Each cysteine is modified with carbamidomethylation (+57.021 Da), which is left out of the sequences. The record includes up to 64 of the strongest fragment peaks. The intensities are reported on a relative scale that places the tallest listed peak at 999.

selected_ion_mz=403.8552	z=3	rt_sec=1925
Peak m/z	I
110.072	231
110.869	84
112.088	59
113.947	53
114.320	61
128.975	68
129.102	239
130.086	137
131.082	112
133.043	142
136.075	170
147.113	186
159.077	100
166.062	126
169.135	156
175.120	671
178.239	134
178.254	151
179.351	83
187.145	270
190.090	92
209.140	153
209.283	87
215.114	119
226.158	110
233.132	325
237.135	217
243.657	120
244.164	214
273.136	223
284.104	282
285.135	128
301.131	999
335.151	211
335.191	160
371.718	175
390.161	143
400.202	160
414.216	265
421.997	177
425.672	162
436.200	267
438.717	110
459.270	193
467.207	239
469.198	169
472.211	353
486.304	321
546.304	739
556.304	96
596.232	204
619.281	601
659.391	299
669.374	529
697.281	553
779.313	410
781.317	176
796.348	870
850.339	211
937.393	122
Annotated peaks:
175.120	y1
436.200	y3
596.232	y4
697.281	y5
796.348	y6
467.207	y7 2+
414.216	b3
390.161	y6-NH3 2+
400.202	int YHV
110.072	immonium H
112.088	immonium R-NH3
133.043	immonium C(cam)
136.075	immonium Y
Top candidate: IYHVTCCTR
Match confidence: 0.99
Calculated monoisotopic mass: 1208.5430 Da
Precursor mass error: +0.6 ppm
Share of listed intensity explained: 28%
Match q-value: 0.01
Organism: Caenorhabditis elegans
Measured neutral mass: 1208.544 Da
Residues the ladder does not order: I1-Y2, C7-T8

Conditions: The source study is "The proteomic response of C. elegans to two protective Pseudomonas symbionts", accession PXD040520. Species sampled: Caenorhabditis elegans. Sample details: material: whole body; genotype: wild type; treatment: Escherichia coli OP50 (control); time: 12 h post L4 (young adult); medium: peptone-free medium plates. Digest: trypsin. Run on Orbitrap Fusion Lumos, fragmented with HCD.